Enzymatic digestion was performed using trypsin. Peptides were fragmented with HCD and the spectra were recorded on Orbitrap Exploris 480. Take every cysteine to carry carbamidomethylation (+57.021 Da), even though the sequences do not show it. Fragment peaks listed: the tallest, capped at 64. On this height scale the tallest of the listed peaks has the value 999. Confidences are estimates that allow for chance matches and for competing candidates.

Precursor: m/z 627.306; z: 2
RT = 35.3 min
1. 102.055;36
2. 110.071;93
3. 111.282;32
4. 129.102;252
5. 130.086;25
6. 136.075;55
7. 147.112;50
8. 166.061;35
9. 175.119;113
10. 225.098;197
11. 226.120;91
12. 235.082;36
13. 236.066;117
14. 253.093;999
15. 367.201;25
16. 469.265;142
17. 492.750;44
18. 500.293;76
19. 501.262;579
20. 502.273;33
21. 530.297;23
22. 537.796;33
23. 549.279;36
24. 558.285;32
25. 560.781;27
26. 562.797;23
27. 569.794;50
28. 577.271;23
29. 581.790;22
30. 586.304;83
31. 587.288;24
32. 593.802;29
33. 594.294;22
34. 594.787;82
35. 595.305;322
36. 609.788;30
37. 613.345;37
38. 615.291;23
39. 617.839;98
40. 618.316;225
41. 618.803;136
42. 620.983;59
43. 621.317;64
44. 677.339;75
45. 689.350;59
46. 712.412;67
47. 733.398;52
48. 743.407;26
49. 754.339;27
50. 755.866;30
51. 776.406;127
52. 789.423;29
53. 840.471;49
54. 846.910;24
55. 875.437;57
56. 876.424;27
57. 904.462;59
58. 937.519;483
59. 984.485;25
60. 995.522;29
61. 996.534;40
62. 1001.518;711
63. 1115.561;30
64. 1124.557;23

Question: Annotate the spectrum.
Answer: y1+ = 175.119, y6+ = 677.339, y7+ = 776.406, y8+ = 904.462, y9+ = 1001.518, y9++ = 501.262, y10++ = 569.794, b2+ = 253.093, b5+ = 577.271, y7-CH4SO+ = 712.412, y8-CH4SO+ = 840.471, y9-CH4SO+ = 937.519, y9-NH3+ = 984.485, y9-CH4SO++ = 469.265, y9-NH3++ = 492.750, y10-CH4SO++ = 537.796, b2-H2O+ = 235.082, a2+ = 225.098, a5+ = 549.279, prec-CH4SO++ = 595.305, internal PQ = 226.120, immonium H = 110.071

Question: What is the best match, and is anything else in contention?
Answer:
#1 DHPQVM(ox)NAAVR: 0.99

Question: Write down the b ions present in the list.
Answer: b2 and b5.

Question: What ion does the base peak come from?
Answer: The peak at m/z 253.093 belongs to b2+, i.e. the first 2 residues (DH), charge 1+.

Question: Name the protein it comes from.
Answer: V-type ATP synthase subunit B (BT_1298, Q8A876, Bacteroides thetaiotaomicron), residues 351 to 361; it is shared, with other genes numbering 11.

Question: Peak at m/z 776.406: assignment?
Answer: That's y7+ at m/z 776.406, in other words the last 7 residues (VMNAAVR), charge 1+.